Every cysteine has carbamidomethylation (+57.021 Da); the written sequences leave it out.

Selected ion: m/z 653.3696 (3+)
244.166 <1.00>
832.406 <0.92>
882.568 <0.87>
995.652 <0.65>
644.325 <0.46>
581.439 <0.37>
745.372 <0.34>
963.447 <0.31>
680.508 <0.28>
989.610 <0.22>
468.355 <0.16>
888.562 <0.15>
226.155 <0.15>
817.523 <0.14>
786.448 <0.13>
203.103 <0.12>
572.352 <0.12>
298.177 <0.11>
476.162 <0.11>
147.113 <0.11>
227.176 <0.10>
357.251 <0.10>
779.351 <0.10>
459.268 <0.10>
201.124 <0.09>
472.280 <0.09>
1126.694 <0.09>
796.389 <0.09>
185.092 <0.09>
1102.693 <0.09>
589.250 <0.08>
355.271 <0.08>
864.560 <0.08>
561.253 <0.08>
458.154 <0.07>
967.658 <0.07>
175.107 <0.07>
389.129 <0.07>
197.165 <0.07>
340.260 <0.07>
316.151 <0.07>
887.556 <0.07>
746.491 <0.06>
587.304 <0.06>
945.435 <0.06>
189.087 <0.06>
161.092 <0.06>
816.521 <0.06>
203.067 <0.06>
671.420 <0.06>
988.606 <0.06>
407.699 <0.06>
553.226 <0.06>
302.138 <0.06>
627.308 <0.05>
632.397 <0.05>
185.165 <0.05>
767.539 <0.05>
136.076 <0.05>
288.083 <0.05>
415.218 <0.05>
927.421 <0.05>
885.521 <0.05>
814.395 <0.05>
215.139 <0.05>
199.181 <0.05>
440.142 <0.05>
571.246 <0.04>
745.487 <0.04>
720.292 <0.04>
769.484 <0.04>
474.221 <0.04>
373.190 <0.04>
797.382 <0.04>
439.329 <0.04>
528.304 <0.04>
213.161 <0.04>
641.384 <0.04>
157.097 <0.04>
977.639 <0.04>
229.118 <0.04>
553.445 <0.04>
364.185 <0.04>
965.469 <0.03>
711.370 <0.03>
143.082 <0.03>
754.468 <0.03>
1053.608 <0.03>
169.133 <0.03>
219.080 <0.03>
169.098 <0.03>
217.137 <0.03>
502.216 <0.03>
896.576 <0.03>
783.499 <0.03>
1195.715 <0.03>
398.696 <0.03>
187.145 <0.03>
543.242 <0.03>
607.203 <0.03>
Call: KLLLLVSDLMSTGDDIPK 99%
Modified residues: none | Formula: C87H152N20O28S | Calculated mass: 1957.0806 Da | Explained intensity: 69% | Bond coverage: 15 of 17 | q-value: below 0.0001 | Protein: Arabinose 5-phosphate isomerase (kdsD, A0A6L9JLF3) | Protein's organism: Photorhabdus laumondii | Neutral mass: 1957.087 Da | Order not shown by the fragments: K1-L3
Fragment ions: y1 (147.113), y2 (244.166), y3 (357.251), y4 (472.280), y5 (587.304), y6 (644.325), y7 (745.372), y7(2+) (373.190), y8 (832.406), y9 (963.447), b3 (355.271), b4 (468.355), b5 (581.439), b6 (680.508), b7 (767.539), b8 (882.568), b9 (995.652), b10 (1126.694), y2-H2O (226.155), y7-H2O(2+) (364.185), y8-H2O (814.395), y8-H2O(2+) (407.699), y9-H2O (945.435), b3-H2O(2+) (169.133), b8-H2O (864.560), b9-H2O (977.639), b11-H2O (1195.715), a5 (553.445), a9 (967.658), internal ST-CO (161.092), internal LV-CO (185.165), internal ST (189.087), internal LL-CO (199.181), internal DL-CO (201.124), internal SD (203.067), internal LV (213.161), internal MS (219.080), internal LL (227.176), internal DL (229.118), internal GDD (288.083), internal VSD (302.138), internal SDL (316.151), internal LLL (340.260), internal TGDD (389.129), internal LVSD (415.218), internal LLLV (439.329)
Another precursor seems to contribute: WFSLQASSPAVDVLANVR, 3+, precursor 654.02. Ions: y4 (459.268), y5 (572.352), y6 (671.420), y7 (786.448), y8 (885.521), y10 (1053.608)

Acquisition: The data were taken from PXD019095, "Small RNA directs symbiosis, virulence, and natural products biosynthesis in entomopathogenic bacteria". The sample was obtained from Photorhabdus laumondii. The protease used was trypsin. The instrument was Q Exactive.